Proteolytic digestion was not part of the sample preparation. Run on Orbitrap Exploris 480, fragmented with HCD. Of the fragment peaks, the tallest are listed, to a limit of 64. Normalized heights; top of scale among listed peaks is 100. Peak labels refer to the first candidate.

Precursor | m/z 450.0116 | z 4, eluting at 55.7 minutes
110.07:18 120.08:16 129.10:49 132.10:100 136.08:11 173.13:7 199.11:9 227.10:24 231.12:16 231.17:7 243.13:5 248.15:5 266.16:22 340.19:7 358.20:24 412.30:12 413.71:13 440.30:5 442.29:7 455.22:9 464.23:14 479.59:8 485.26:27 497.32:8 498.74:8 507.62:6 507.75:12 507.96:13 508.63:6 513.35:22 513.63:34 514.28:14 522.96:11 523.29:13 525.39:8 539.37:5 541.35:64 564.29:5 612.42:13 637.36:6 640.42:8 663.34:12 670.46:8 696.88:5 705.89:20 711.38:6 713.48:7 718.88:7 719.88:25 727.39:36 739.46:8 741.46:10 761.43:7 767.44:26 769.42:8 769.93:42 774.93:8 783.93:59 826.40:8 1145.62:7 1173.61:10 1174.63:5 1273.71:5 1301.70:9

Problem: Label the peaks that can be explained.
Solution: 110.07 (imm(H)) | 132.10 (y1) | 231.17 (y2) | 248.15 (b2-H2O) | 266.16 (b2) | 413.71 (b7++) | 440.30 (int LIRG) | 455.22 (b8-H2O++) | 464.23 (b8++) | 485.26 (b13+++) | 498.74 (b9-H2O++) | 507.75 (b9++) | 522.96 (b14+++) | 523.29 (b14+++ M+1) | 564.29 (b10++) | 670.46 (y6) | 711.38 (b6) | 718.88 (b13-NH3++) | 727.39 (b13++) | 774.93 (b14-H2O++) | 783.93 (b14++) | 826.40 (b7)

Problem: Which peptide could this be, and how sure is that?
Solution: KHKSETDTSLIRGLVL [firm]

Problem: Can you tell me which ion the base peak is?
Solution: m/z 132.10 is labelled y1, which refers to the last residue (L), charge 1+.